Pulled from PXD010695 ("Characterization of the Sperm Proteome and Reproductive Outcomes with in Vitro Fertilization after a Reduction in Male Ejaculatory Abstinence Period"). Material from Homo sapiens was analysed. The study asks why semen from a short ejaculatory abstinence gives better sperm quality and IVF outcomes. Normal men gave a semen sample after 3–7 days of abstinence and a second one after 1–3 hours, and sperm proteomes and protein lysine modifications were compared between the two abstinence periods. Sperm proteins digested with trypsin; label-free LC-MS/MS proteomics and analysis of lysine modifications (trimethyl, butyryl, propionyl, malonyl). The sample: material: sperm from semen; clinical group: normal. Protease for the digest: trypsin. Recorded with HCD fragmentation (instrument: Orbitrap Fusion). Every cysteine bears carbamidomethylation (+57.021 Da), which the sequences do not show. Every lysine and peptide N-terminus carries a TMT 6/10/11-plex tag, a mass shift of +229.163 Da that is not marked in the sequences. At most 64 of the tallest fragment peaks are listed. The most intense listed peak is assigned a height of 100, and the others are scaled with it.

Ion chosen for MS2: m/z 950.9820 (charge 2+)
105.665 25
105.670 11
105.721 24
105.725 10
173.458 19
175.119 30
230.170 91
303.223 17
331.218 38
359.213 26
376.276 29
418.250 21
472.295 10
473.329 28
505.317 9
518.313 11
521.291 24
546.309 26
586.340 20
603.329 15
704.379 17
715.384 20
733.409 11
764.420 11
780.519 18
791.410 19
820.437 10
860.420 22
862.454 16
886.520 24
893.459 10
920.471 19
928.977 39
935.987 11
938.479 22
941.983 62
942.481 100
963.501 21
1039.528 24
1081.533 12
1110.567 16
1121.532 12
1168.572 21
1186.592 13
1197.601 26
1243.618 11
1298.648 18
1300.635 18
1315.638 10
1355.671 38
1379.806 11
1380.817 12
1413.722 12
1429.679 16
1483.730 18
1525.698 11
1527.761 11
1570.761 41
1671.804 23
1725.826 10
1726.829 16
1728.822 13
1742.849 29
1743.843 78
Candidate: TSQGTSFTFGGLNQAR (confidence 90%)
Molecular formula: C79[13C]4H130N23[15N]O27
Calculated mass: 1899.9642 Da
Mass error: -7.7 ppm
Bonds covered: 14 of 15
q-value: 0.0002
Protein: Ecto-ADP-ribosyltransferase 3 (ART3, Q13508)
Species: Homo sapiens
Assignments: y1 = 175.119; tag ion = 230.170; a1 = 303.223; b1 = 331.218; b2 = 418.250; a3 = 518.313; b3 = 546.309; b4 = 603.329; b5 = 704.379; y7 = 715.384; b6 = 791.410; y8 = 862.454; b7-H2O = 920.471; b7 = 938.479; p-H2O^2 = 941.983; p-NH3^2 = 942.481; y9 = 963.501; b8 = 1039.528; y10 = 1110.567; b9 = 1186.592; y11 = 1197.601; b10 = 1243.618; y12 = 1298.648; b11 = 1300.635; y13 = 1355.671; b12 = 1413.722; y14 = 1483.730; b13 = 1527.761; y15 = 1570.761